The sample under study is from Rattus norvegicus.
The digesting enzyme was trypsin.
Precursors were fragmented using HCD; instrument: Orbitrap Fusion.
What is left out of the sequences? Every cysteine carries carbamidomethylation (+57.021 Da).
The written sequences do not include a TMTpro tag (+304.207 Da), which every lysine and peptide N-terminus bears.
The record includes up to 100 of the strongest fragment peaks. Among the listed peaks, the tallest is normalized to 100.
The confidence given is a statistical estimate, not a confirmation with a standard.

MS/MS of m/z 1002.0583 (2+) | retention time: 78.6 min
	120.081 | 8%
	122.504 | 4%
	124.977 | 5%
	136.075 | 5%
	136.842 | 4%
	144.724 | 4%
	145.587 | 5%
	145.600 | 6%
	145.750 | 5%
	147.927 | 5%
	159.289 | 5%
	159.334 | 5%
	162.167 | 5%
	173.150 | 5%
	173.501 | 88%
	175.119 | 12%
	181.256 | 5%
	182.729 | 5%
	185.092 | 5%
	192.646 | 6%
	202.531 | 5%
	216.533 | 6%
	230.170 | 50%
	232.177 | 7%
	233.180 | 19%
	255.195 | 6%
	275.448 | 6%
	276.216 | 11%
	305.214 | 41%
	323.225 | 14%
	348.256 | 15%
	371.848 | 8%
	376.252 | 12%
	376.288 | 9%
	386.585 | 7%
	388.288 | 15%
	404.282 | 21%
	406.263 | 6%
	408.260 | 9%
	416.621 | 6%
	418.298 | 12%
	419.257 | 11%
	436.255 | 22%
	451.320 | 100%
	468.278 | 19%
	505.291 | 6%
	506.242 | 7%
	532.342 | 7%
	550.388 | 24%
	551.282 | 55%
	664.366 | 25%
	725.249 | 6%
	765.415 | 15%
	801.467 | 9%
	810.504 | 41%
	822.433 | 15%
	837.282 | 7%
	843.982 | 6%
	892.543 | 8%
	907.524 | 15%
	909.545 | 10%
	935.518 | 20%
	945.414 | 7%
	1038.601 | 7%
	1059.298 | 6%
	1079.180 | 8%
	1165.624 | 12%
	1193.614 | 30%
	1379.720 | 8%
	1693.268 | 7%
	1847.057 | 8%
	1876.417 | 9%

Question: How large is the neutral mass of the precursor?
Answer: 2002.102 Da, the result of (m/z minus 1.00728) times 2.

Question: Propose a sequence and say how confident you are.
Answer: MDITGLSGNPYVK (confident, 99%)

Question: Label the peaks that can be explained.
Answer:
136.075	Y immonium
305.214	intact tag
408.260	a1
436.255	b1
451.320	y1
550.388	y2
551.282	b2
664.366	b3
765.415	b4
810.504	y4
822.433	b5
907.524	y5-NH3
935.518	b6
1165.624	a9
1193.614	b9